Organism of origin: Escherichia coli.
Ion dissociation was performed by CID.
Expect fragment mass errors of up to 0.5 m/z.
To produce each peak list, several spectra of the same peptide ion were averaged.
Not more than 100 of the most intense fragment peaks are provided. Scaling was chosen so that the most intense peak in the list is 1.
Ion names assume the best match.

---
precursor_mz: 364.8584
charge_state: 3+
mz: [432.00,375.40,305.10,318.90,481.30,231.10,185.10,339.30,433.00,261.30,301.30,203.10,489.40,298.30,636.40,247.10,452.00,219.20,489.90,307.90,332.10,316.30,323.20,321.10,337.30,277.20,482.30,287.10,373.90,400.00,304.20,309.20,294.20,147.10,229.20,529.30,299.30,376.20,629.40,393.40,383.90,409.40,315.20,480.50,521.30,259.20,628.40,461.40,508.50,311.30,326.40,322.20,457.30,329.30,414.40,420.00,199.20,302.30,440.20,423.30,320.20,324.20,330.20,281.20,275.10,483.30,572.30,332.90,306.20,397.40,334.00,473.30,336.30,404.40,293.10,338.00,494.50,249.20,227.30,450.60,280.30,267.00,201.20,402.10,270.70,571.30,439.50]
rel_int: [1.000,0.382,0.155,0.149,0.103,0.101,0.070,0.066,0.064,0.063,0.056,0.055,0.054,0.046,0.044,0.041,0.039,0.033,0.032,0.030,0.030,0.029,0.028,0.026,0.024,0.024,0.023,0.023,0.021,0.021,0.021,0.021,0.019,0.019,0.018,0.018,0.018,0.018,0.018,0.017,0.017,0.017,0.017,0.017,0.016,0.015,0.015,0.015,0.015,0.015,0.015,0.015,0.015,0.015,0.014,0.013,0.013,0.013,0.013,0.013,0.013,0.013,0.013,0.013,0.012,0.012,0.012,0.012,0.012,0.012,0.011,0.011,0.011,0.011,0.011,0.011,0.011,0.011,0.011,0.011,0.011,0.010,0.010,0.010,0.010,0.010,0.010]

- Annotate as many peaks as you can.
  261.30  y4++
636.40  y5 +D
318.90  y5++
375.40  y6++ +I
432.00  y7++ +I
489.40  y8++ +D
231.10  b2 +DD
203.10  a2

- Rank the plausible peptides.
  * DDIIDVM[Oxidation]KK 99%

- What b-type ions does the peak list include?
  b2.

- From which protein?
  DNA-directed RNA polymerase subunit beta (rpoB, P0A8V2), residues 423 to 431.

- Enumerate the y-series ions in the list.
  y4, y5, y6, y7 and y8.

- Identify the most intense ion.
  m/z 432.00 = y7++; the last 7 residues (IIDVMKK), charge 2+.